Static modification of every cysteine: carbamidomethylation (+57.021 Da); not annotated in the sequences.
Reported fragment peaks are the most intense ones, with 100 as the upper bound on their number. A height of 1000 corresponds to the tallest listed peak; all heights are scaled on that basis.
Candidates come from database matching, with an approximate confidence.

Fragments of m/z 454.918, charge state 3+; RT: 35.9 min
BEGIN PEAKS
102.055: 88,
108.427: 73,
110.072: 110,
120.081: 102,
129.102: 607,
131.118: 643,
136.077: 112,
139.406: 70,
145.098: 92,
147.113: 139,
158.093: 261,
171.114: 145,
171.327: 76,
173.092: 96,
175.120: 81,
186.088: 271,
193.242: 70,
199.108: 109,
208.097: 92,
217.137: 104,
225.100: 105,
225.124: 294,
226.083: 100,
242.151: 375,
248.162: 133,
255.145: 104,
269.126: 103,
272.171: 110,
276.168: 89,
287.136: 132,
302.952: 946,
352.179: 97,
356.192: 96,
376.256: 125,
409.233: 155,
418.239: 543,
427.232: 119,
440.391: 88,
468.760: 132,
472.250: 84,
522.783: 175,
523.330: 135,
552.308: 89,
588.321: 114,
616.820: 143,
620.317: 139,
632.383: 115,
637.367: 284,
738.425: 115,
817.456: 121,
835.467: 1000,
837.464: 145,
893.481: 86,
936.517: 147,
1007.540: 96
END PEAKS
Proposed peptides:
1) LQNATPTNFKTK: 99%
PTMs: none
Chemical formula: C60H99N17O19
Calculated monoisotopic mass: 1361.7303 Da
Backbone bonds with an ion: 10 of 11
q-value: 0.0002
Protein's organism: Homo sapiens
What each peak is: y1 +K at 147.113, y2 +T at 248.162, y3 +K at 376.256, y4 +F at 523.330, y5 +N at 637.367, y6 +T at 738.425, y7 +P at 835.467, y7 2+ at 418.239, y8 +T at 936.517, y8 2+ at 468.760, y9 +A at 1007.540, b2 +LQ at 242.151, b3 +N at 356.192, b4 +A at 427.232, y1-H2O at 129.102, y7-H2O at 817.456, y7-H2O 2+ at 409.233, y11-NH3 2+ at 616.820, b2-NH3 at 225.124, internal AT-CO at 145.098, internal NA-CO at 158.093, internal TP-CO at 171.114, internal AT at 173.092, internal NA at 186.088, internal TP at 199.108, internal NAT-H2O at 269.126, internal NAT at 287.136, F immonium at 120.081

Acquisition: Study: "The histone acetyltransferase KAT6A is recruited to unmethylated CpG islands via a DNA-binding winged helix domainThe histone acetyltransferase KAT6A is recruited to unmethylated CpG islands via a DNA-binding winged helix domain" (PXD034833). Sample source (organism): Homo sapiens. Sample details: strain: HEK293; material: cells; extract: FLAG immunoprecipitation. Protease: trypsin. Spectra were recorded on Q Exactive HF using HCD fragmentation.